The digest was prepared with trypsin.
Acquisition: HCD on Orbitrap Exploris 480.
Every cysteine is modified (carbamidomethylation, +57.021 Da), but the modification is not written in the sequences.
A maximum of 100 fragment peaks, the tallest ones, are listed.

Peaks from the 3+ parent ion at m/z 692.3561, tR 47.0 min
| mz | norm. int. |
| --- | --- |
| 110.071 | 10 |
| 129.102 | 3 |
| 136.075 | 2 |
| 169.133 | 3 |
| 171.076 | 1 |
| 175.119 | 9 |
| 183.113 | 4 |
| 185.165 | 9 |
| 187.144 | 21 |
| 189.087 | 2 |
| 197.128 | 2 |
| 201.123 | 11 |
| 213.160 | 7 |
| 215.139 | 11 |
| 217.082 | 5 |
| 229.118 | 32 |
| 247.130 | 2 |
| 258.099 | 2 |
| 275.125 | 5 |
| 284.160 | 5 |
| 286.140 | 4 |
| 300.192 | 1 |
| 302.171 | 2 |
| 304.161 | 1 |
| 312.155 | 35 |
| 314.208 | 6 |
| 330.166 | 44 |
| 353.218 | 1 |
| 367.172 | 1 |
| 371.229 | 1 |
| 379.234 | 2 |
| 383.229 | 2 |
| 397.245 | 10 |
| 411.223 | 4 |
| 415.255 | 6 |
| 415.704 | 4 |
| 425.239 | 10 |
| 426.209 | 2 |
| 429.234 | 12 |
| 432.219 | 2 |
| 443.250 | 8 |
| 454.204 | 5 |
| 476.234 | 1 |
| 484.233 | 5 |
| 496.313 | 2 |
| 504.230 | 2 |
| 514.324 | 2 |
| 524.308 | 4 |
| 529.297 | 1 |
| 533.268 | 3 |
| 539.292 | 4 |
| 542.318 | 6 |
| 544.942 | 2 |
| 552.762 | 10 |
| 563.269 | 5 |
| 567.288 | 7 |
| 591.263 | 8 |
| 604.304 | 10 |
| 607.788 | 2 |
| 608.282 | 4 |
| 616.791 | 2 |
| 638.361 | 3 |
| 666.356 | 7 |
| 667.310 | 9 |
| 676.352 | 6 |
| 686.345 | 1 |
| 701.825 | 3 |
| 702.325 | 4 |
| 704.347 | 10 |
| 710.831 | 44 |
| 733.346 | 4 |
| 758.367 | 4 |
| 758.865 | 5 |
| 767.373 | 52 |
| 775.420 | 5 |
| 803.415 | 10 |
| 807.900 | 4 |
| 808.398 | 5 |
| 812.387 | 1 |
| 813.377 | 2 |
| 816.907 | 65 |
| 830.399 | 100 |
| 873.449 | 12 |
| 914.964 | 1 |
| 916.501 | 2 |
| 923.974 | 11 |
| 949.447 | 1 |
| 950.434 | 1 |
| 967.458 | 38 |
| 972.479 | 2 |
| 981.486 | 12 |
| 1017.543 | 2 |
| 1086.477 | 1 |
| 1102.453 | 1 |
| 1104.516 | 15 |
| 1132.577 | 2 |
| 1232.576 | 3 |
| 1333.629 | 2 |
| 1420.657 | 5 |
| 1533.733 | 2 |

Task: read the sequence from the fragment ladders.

Given a precursor m/z of 692.3561 and a charge of 3+, the neutral mass equals 2074.046 Da.

The y ladder begins at 19.018 (water plus a proton) and is read from the C-terminus:
y1 175.119: +156.101 = R
y2 304.161: +129.042 = E
y3 432.219: +128.058 = Q
y4 533.268: +101.049 = T
y5 604.304: +71.036 = A
y6 733.346: +129.042 = E
y7 830.399: +97.053 = P
y8 967.458: +137.059 = H
y9 1104.516: +137.058 = H
y10 1232.576: +128.060 = Q
y11 1333.629: +101.053 = T
y12 1420.657: +87.028 = S
y13 1533.733: +113.076 = L/I
Remainder from the last y ion to MH+: 541.32 = a gap that this step does not resolve

b-ion series, N-terminus onward, starting at 1.007 (a proton):
b2 229.118: +228.111 = tentatively D + L/I, or E + V, or M + P, order unknown
b3 330.166: +101.048 = T
b4 443.250: +113.084 = L/I
b5 542.318: +99.068 = V

These steps get as far as [228.111]TLVLSTQHHPEATQER, leaving the gaps open. Leu and Ile weigh the same, so both are written L.

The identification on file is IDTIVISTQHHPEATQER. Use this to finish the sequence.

- ID: calculated 228.111, observed 228.111
Peptide mass: 2074.044 Da (calculated).

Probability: 99%
Peak labels: y1 (175.119); y2 (304.161); y3 (432.219); y4 (533.268); y5 (604.304); y6 (733.346); y7 (830.399); y7++ (415.704); y8 (967.458); y8++ (484.233); y9 (1104.516); y9++ (552.762); y10 (1232.576); y10++ (616.791); y11 (1333.629); y11++ (667.310); y12 (1420.657); y12++ (710.831); y13 (1533.733); y13++ (767.373); y14++ (816.907); y15++ (873.449); y16++ (923.974); y17++ (981.486); b2 (229.118); b3 (330.166); b4 (443.250); b5 (542.318); y7-H2O (812.387); y7-NH3 (813.377); y8-H2O (949.447); y8-NH3 (950.434); y10-H2O++ (607.788); y10-NH3++ (608.282); y12-H2O++ (701.825); y13-H2O++ (758.367); y13-NH3++ (758.865); y14-H2O++ (807.900); y14-NH3++ (808.398); y16-H2O++ (914.964); y17-H2O++ (972.479); b3-H2O (312.155); b4-H2O (425.239); b5-H2O (524.308); a2 (201.123); a3 (302.171); a4 (415.255); a5 (514.324); prec-H2O+++ (686.345); int. ST-H2O (171.076); int. IV-CO (185.165); int. TI-CO (187.144); int. ST (189.087); int. TI-H2O (197.128); int. IV (213.160); int. TI (215.139); int. DT (217.082); int. HH-CO (247.130); int. HH (275.125); int. VIS (300.192); int. TIV (314.208); int. TQH (367.172); int. DTIV (429.234); int. STQH (454.204); int. TQHH (504.230); imm(H) (110.071); y12-H2O++ isotope (702.325)